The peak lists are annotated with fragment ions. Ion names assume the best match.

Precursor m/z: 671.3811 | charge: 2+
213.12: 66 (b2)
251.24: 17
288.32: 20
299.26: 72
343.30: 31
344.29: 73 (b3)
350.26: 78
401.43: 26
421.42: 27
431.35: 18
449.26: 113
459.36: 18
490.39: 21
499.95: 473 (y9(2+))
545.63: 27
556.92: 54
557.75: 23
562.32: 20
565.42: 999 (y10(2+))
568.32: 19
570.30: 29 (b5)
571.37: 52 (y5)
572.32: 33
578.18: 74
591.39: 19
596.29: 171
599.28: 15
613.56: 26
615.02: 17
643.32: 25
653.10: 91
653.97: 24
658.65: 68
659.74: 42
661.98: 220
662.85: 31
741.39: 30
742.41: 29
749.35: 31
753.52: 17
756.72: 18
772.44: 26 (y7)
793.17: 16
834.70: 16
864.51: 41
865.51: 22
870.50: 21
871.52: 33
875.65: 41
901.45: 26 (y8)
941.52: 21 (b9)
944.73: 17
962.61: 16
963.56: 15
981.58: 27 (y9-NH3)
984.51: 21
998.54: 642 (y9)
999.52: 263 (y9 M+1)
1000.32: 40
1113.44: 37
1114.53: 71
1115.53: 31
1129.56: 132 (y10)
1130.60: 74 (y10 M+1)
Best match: IVMPENSGLIIR
How sure: firm
Mods: none
Chemical formula: C59H104N16O17S
Calculated monoisotopic mass: 1340.7486 Da
Precursor mass error: -0.7 ppm
Backbone bonds with an ion: 6 of 11
Neutral mass: 1340.748 Da

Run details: Species listed for the study: Bathymodiolus thermophilus and Bathymodiolus azoricus. Recorded for this sample: material: gill tissue. Proteins were digested with trypsin. Fragment masses are of low resolution, good to about 0.5 m/z.